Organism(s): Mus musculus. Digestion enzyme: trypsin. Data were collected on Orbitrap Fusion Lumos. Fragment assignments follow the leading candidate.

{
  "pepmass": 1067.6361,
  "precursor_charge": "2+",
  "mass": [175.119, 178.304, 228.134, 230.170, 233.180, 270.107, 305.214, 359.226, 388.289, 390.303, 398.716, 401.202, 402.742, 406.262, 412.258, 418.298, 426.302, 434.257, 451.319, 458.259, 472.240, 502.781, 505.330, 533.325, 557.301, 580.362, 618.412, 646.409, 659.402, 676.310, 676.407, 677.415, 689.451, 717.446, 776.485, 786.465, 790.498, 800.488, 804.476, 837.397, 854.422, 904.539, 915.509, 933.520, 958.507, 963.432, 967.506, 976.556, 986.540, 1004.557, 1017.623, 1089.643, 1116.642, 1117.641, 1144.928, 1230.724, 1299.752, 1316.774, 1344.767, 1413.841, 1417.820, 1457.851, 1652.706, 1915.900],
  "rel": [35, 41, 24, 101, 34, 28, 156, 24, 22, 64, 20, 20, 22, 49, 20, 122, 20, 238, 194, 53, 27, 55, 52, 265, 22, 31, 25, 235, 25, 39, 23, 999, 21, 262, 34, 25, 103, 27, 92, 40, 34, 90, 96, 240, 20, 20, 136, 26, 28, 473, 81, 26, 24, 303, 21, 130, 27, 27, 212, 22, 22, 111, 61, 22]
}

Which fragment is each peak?
451.319 -> y1 | 580.362 -> y2 | 677.415 -> y3 | 790.498 -> y4 | 904.539 -> y5 | 1017.623 -> y6 | 1417.820 -> y10 | 434.257 -> b1 | 533.325 -> b2 | 646.409 -> b3 | 717.446 -> b4 | 804.476 -> b5 | 933.520 -> b6 | 1004.557 -> b7 | 1117.641 -> b8 | 1230.724 -> b9 | 1344.767 -> b10 | 1457.851 -> b11 | 659.402 -> y3-H2O | 786.465 -> b5-H2O | 915.509 -> b6-H2O | 986.540 -> b7-H2O | 406.262 -> a1 | 505.330 -> a2 | 618.412 -> a3 | 689.451 -> a4 | 776.485 -> a5 | 976.556 -> a7 | 1089.643 -> a8 | 1316.774 -> a10 | 228.134 -> internal LN | 401.202 -> internal LASE | 412.258 -> internal AILN | 305.214 -> intact tag

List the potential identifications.
[TMTpro]-EVLASEAILNIPEK[TMTpro], probability 99%

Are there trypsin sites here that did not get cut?
No missed sites.

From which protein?
CWF19-like protein 1 (Cwf19l1, Q8CI33), residues 491 to 504.

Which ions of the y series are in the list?
y1, y2, y3, y4, y5, y6 and y10.

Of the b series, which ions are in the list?
b1, b2, b3, b4, b5, b6, b7, b8, b9, b10 and b11.